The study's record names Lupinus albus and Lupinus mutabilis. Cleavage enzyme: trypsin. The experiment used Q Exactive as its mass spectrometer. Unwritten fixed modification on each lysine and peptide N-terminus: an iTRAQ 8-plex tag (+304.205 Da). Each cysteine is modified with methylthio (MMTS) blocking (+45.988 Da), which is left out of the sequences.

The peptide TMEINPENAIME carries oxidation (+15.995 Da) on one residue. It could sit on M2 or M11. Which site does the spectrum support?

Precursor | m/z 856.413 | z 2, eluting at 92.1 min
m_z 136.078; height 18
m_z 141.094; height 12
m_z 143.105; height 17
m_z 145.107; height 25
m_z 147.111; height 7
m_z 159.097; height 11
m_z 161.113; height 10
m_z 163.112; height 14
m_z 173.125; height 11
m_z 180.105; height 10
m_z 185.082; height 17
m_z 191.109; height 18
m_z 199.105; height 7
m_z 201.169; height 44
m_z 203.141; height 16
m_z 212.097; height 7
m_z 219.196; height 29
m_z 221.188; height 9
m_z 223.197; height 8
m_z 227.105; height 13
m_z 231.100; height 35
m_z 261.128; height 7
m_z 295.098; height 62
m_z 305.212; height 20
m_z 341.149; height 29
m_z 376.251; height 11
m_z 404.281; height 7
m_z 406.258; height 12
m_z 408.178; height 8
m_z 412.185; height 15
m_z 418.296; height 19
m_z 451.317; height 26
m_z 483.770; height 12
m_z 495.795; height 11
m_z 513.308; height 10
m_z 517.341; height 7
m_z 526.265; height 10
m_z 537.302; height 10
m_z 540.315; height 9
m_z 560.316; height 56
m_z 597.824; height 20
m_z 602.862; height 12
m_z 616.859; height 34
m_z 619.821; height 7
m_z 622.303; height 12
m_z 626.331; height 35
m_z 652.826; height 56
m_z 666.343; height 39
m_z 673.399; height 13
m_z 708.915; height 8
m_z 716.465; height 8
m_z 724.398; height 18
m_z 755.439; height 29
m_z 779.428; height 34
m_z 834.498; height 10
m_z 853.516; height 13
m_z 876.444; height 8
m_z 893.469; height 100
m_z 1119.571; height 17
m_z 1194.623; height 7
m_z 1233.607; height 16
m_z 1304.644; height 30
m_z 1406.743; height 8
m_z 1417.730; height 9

Site = M11; peptide = TMEINPENAIM[+15.9949]E. The ion evidence from y2 at 295.098, b3 at 666.343 and b5 at 893.469 matches a modified M11 and not a modification on M2.

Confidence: almost certain, 99%
Peaks accounted for: {"295.098": "y2", "305.212": "whole tag", "406.258": "b1", "408.178": "y3", "412.185": "PENA internal", "537.302": "b2", "666.343": "b3", "779.428": "b4", "876.444": "b5-NH3", "893.469": "b5", "1119.571": "b7", "1233.607": "b8", "1304.644": "b9", "1417.730": "b10"}